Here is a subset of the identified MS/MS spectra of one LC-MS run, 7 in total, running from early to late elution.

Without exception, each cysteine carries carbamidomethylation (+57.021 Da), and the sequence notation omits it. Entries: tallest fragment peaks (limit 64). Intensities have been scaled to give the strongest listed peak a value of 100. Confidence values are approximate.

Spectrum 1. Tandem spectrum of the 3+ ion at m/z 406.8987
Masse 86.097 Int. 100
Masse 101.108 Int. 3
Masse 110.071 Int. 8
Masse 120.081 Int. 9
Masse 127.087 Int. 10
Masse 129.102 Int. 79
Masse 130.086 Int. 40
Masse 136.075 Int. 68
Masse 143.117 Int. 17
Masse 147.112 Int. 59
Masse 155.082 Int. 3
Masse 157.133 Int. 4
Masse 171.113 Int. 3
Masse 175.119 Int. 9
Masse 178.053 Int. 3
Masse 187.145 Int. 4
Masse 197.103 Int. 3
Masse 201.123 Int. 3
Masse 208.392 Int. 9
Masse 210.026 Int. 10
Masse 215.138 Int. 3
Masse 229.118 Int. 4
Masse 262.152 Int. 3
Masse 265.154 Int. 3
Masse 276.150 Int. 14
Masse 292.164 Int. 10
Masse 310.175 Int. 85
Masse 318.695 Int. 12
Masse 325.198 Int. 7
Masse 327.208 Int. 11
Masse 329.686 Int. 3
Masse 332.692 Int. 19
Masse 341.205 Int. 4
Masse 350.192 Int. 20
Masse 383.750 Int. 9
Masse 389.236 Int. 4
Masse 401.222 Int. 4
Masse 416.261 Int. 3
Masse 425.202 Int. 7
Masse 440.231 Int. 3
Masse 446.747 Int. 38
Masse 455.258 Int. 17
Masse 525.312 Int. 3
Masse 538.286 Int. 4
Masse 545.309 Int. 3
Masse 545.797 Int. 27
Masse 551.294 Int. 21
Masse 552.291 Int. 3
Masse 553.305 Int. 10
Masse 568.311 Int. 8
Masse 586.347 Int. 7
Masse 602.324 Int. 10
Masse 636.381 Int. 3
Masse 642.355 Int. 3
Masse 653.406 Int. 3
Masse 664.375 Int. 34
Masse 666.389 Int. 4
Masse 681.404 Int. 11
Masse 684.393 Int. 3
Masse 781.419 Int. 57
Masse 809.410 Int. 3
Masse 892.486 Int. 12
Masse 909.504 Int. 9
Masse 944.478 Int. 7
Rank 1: KGRPELIDYK
Chance of being right: 99%
Also possible: none in contention
Peak annotations: y1 = 147.112, y2 = 310.175, y3 = 425.202, y4 = 538.286, y9^2 = 545.797, b6 = 681.404, b6^2 = 341.205, b8^2 = 455.258, y1-H2O = 129.102, y1-NH3 = 130.086, y2-H2O = 292.164, b3-NH3 = 325.198, b5-NH3 = 551.294, b5-NH3^2 = 276.150, b6-NH3 = 664.375, b6-NH3^2 = 332.692, b7-NH3^2 = 389.236, b8-NH3 = 892.486, b8-NH3^2 = 446.747, a1 = 101.108, a6 = 653.406, precursor-NH3^3 = 401.222, internal ID-CO = 201.123, internal ID = 229.118, immonium L/I = 86.097, immonium Y = 136.075

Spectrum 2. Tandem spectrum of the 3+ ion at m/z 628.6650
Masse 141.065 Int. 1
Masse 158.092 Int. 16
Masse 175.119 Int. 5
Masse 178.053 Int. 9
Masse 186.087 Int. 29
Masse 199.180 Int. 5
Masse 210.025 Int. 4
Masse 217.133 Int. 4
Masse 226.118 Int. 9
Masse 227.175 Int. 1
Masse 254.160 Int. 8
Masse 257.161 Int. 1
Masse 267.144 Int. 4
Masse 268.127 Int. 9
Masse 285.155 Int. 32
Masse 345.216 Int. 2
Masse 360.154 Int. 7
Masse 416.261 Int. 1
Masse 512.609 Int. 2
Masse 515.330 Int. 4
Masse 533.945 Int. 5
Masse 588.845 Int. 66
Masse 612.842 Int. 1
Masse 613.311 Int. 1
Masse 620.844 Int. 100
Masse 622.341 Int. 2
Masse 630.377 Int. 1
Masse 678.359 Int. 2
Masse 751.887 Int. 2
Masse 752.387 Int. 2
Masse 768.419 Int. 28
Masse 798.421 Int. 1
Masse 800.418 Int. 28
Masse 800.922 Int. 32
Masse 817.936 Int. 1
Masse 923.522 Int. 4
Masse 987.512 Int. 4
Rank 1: NAVPFDPRPPM(+15.99)ITSGLR
Chance of being right: 90%
Also possible: none in contention
Peak annotations: y1 = 175.119, y11^2 = 620.844, y12^2 = 678.359, y13^2 = 751.887, y14^2 = 800.418, y14^3 = 533.945, b2 = 186.087, b3 = 285.155, y11-CH4SO^2 = 588.845, y14-CH4SO^2 = 768.419, b3-H2O = 267.144, b3-NH3 = 268.127, a2 = 158.092, a3 = 257.161, internal PR = 254.160, internal PFD = 360.154, internal PFDPR = 613.311, y13^2 isotope = 752.387, y14^2 isotope = 800.922

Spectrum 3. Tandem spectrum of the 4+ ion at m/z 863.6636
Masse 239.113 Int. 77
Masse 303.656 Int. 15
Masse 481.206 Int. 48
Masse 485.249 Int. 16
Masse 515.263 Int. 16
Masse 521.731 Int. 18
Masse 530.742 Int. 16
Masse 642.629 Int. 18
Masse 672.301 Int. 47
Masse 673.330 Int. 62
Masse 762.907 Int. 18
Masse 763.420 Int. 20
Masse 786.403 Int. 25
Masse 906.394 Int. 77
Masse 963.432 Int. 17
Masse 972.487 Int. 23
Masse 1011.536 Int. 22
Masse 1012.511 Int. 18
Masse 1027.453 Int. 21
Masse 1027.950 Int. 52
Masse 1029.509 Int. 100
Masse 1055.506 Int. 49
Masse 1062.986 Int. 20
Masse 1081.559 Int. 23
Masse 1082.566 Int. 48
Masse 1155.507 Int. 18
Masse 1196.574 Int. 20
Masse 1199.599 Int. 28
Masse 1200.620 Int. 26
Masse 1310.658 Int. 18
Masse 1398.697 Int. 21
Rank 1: THGAGVADDHVGPEPEGANLEAQGLGWLSTHGSGK
Chance of being right: 90%
Also possible: none in contention
Peak annotations: y5 = 485.249, y7 = 673.330, y8 = 786.403, y9 = 972.487, y10 = 1029.509, y10^2 = 515.263, y12 = 1199.599, y14 = 1398.697, y24^2 = 1196.574, b2 = 239.113, b10^2 = 481.206, b11^2 = 530.742, b14^2 = 672.301, b19^2 = 906.394, b21^2 = 1027.453, b22^2 = 1062.986, b24^2 = 1155.507, y13-NH3 = 1310.658, b11-H2O^2 = 521.731

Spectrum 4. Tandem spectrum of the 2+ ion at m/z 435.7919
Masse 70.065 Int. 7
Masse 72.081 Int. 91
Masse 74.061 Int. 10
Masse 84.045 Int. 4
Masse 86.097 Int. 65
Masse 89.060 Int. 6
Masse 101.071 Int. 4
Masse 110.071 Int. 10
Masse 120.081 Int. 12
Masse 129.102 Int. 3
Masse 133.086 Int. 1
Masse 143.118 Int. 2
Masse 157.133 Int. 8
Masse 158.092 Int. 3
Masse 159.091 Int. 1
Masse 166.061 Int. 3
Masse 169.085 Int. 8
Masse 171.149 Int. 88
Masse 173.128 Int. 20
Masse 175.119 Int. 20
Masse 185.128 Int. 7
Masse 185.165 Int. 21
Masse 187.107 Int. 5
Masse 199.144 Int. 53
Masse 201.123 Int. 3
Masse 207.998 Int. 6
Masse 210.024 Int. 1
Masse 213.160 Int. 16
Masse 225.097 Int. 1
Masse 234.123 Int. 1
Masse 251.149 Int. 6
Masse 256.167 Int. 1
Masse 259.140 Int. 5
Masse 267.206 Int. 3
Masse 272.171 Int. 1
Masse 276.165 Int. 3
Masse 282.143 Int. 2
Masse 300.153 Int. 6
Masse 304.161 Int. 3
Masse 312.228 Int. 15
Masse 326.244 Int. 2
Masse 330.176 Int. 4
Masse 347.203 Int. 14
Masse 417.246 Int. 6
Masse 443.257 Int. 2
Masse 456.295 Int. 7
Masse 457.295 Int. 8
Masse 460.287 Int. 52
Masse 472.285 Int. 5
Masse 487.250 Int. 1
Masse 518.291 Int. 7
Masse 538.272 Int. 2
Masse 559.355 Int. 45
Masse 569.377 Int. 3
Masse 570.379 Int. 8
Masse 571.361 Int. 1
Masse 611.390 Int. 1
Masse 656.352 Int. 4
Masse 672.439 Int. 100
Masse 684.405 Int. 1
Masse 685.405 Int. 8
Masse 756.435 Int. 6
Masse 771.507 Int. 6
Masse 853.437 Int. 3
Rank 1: VVLVLATR
Chance of being right: 99%
Also possible: none in contention
Peak annotations: y1 = 175.119, y2 = 276.165, y3 = 347.203, y4 = 460.287, y5 = 559.355, y6 = 672.439, y7 = 771.507, b2 = 199.144, b3 = 312.228, y1-NH3 = 158.092, y2-NH3 = 259.140, y3-NH3 = 330.176, y4-NH3 = 443.257, a2 = 171.149, internal LA-CO = 157.133, internal LA = 185.128, internal VL-CO = 185.165, internal VL = 213.160, internal LVL = 326.244, immonium V = 72.081, immonium T = 74.061, immonium L/I = 86.097

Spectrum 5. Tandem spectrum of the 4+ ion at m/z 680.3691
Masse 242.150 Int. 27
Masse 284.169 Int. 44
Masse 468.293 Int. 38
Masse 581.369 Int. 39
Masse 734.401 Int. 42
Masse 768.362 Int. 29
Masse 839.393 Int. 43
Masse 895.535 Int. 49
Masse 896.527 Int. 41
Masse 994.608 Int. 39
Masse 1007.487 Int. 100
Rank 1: NGLDRPDAPAIIQSFEVSNLIALHK
Chance of being right: 90%
Also possible: none in contention
Peak annotations: y2 = 284.169, y4 = 468.293, y5 = 581.369, y8 = 895.535, y9 = 994.608, b7 = 768.362, b8 = 839.393, b10 = 1007.487, y13-H2O^2 = 734.401, internal IQ = 242.150

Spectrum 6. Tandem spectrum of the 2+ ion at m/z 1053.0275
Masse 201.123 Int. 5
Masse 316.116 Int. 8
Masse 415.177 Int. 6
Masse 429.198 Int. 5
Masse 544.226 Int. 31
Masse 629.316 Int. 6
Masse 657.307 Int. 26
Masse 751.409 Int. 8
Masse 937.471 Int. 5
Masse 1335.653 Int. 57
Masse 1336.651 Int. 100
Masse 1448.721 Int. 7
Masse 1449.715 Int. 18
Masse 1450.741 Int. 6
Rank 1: DIADEIIPVSDADSFQITR
Chance of being right: 90%
Also possible: none in contention
Peak annotations: y6 = 751.409, y8 = 937.471, y12 = 1335.653, y13 = 1448.721, b4 = 415.177, b5 = 544.226, b6 = 657.307, a2 = 201.123, a6 = 629.316, internal ADE = 316.116, internal IADE = 429.198

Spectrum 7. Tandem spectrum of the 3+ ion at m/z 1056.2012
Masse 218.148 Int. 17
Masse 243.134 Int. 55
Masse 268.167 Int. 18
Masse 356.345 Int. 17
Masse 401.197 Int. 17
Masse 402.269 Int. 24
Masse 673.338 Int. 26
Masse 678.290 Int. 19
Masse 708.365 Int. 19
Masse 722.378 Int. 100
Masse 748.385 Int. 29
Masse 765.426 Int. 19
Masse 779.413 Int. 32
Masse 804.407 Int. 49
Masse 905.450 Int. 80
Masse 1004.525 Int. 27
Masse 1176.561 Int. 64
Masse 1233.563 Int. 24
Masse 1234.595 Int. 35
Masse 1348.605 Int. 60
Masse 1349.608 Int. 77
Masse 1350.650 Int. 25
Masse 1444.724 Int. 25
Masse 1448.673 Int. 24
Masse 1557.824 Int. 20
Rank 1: LEGEPGTEHILPAVLYVDGGDVTTDADALAK
Chance of being right: 90%
Also possible: none in contention
Peak annotations: y2 = 218.148, y4 = 402.269, y8 = 804.407, y9 = 905.450, y10 = 1004.525, y12 = 1176.561, y14 = 1348.605, b2 = 243.134, b14^2 = 722.378, y14 isotope = 1349.608

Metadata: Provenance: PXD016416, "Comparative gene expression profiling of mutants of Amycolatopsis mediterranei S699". Sample source (organism): Amycolatopsis mediterranei S699. Recorded for this sample: material: cells. Proteins were proteolysed with trypsin. These spectra were measured on Q Exactive.